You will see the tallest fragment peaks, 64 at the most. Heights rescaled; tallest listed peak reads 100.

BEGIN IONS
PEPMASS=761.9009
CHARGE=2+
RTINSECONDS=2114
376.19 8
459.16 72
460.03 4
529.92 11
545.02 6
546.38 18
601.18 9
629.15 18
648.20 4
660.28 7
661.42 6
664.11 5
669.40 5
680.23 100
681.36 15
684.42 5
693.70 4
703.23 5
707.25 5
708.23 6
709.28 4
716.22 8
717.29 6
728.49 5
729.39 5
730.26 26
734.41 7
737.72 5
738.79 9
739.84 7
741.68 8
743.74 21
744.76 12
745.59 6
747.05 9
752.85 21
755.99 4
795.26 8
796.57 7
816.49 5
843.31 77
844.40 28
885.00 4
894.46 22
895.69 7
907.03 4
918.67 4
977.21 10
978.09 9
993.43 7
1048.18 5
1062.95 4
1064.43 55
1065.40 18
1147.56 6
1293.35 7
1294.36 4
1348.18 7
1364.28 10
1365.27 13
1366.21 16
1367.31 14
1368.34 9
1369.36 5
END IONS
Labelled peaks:
376.19 → y1+
459.16 → b3+
460.03 → b3+ M+1
629.15 → b5+
680.23 → y4+
681.36 → y4+ M+1
752.85 → precursor-H2O++
795.26 → y5+
843.31 → b7+
844.40 → b7+ M+1
894.46 → y6+
993.43 → y7+
1064.43 → y8+
1065.40 → y8+ M+1
Candidate peptides:
1. [TMT6plex]-GGN[Deamidated]AVVDGC[Carbamidomethyl]SK[TMT6plex] - 98%
Mods: a TMT 6/10/11-plex tag on the N-terminus, deamidation on N3, carbamidomethylation on C9 and a TMT 6/10/11-plex tag on K11
Elemental formula: C57[13C]8H109N15[15N]2O22S
Mass error: +0.6 ppm
Intensity explained: 54%
Organism: Mus musculus
Stretches of unproven order: G1-N3, G8-S10

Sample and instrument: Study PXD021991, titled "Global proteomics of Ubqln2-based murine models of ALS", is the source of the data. Species in the dataset: Homo sapiens and Mus musculus. Conditions of this sample: material: hippocampus; tmt channels: Ubqln2 knockout and wild type littermates mixed; method: TMT10-plex SPS-MS3, Orbitrap Fusion; fraction: 9. Digestion enzyme: trypsin. The experiment used CID for fragmentation. Low-resolution MS/MS; allow 0.5 m/z on fragment masses.